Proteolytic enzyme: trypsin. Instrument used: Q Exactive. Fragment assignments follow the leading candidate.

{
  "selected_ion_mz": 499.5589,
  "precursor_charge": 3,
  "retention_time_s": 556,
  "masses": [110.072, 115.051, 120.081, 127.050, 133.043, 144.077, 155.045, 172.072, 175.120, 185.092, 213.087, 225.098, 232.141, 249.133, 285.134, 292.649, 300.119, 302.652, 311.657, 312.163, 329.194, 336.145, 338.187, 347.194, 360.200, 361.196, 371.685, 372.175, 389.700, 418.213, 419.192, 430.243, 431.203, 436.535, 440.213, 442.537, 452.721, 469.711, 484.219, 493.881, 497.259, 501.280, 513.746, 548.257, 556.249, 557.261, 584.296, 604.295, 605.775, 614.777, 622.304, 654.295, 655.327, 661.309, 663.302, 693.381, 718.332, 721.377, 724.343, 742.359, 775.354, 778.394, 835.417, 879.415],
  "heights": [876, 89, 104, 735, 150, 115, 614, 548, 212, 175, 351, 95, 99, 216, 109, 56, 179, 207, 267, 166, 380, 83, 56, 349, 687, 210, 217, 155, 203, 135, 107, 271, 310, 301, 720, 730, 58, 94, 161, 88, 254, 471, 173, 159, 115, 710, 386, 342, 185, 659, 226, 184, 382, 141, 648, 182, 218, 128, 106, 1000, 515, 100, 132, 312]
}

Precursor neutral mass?
1495.655 Da; that is (m/z − 1.00728) times 3.

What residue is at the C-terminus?
Arginine, written R.

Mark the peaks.
175.120  y1+ +R
232.141  y2+ +G
360.200  y4+ +GA
497.259  y5+ +H
249.133  y5++
584.296  y6+ +S
292.649  y6++
655.327  y7+ +A
742.359  y8+ +S
371.685  y8++
879.415  y9+ +H
440.213  y9++
513.746  y10++ +F
557.261  y11++ +S
614.777  y12++ +D
663.302  y13++ +P
442.537  y13+++
172.072  b2+ +GN
724.343  y8-H2O+
431.203  y9-H2O++
548.257  y11-H2O++
605.775  y12-H2O++
654.295  y13-H2O++
155.045  b2-NH3+
144.077  a2+
493.881  p-NH3+++
185.092  int. PD-CO
213.087  int. PD
225.098  int. HS
285.134  int. FH
300.119  int. PDS
110.072  Imm-H
120.081  Imm-F

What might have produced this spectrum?
GNPDSFHSASHGAGR
Chance of being right: 99%
Lower-ranked matches: none in contention
Probably co-isolated: HRSPGSVGGC[Carbamidomethyl]ATPGR (3+), giving y3+ 329.194, y4+ 430.243, y5+ 501.280, b6+ 622.304, y6+ 661.309, y7+ 718.332, b7+ 721.377, y8+ 775.354, b8+ 778.394, b9+ 835.417